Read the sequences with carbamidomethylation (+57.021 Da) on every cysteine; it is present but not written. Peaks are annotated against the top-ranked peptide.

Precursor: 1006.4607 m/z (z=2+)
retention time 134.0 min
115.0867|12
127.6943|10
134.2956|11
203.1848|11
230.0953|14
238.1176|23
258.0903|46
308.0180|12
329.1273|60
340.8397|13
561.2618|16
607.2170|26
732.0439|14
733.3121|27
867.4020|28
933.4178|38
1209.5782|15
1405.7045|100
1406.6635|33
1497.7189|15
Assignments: 561.2618 [y6]; 733.3121 [y8 +GD]; 933.4178 [y10 +TV]; 1209.5782 [y12 +YI]; 1405.7045 [y14 +PV]; 867.4020 [y17 2+ +PCA]; 607.2170 [b5]; 230.0953 [internal PC-CO]; 258.0903 [internal PC]; 329.1273 [internal PCA]
Best candidate: YDPCAPVYITVGDGGNGEK
Confidence: 90%
Modified residues: only the fixed ones
Formula: C87H130N22O31S
Monoisotopic mass: 2010.8993 Da
Precursor mass error: +3.7 ppm
Share of listed intensity explained: 70%
Cleavages seen: 6 of 18
Source protein: Purple acid phosphatase (LOC112275952, A0A7I4FFY1)
Location: 488-506
Organism: Physcomitrium patens
Residues whose order the peaks leave open: Y1-D2, P3-A5, P6-V7, Y8-I9, T10-V11, G12-D13, G14-K19

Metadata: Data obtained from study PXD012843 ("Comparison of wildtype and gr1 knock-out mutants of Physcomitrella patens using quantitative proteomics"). The sample analysed here came from Physcomitrium patens. 15N metabolic labelling of protonema, mill homogenisation, SDS extraction, FASP tryptic digestion; nanoLC C18 50 cm gradient on Q Exactive Plus, positive mode, top-12 HCD data-dependent acquisition. Recorded for this sample: material: protonema; treatment: high light; time: 1 h; mixed genotypes: wild type background (plastid roGFP2 sensor line) and gr1 knockout. Cleaved with trypsin. The experiment used HCD for fragmentation.